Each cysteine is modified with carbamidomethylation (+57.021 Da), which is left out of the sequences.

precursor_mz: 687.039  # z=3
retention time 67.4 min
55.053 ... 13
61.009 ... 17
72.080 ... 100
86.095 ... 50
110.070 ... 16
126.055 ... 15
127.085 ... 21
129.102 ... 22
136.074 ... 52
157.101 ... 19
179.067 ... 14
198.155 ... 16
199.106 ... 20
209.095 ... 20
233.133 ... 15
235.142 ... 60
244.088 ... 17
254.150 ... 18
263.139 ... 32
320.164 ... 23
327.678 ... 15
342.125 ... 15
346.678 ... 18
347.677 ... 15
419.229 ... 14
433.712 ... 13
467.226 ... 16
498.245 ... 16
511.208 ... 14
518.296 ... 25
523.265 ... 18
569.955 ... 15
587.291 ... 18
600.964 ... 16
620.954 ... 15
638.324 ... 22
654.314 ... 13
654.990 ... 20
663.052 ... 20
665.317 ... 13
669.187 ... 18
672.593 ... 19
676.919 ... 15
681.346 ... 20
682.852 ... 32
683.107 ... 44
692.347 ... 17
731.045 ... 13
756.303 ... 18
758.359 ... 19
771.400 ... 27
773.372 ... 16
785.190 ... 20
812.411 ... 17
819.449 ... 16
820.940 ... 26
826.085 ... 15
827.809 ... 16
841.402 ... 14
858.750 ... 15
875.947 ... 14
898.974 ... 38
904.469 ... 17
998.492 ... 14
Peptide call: YVGVVSEKPTYVVTNFTR (90%)
Monoisotopic mass: 2058.0786 Da
Matched intensity: 33%
Bond coverage: 5 of 17
From protein: DUF7124 domain-containing protein (HFX_2355, I3R732)
Organism: Haloferax mediterranei
Precursor neutral mass: 2058.095 Da
Assigned peaks:
| m/z | ion |
|---|---|
| 72.080 | immonium V |
| 136.074 | immonium Y |
| 235.142 | a2 |
| 263.139 | b2 |
| 320.164 | b3 |
| 419.229 | b4 |
| 518.296 | b5 |
| 638.324 | y5 |
| 681.346 | p-NH3+++ |
| 771.400 | y13++ |
| 812.411 | y14-NH3++ |
| 820.940 | y14++ |
| 898.974 | y16++ |

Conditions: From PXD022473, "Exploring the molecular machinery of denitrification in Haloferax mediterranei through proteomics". Origin (species): Haloferax mediterranei ATCC 33500. Sample details: strain: R-4 (ATCC 33500); material: membrane fraction (detergent micelles); genotype: wild type; treatment: anaerobic with 50 mM nitrate (denitrifying); time: 6 days anaerobic incubation; medium: 20% salt water with 0.5% yeast extract; extract: Triton X-100 solubilised membrane proteins; method: reversed-phase peptide LC, positive ESI QTOF, Auto MS/MS. Digestion: trypsin. The technique used to fragment the peptides was CID.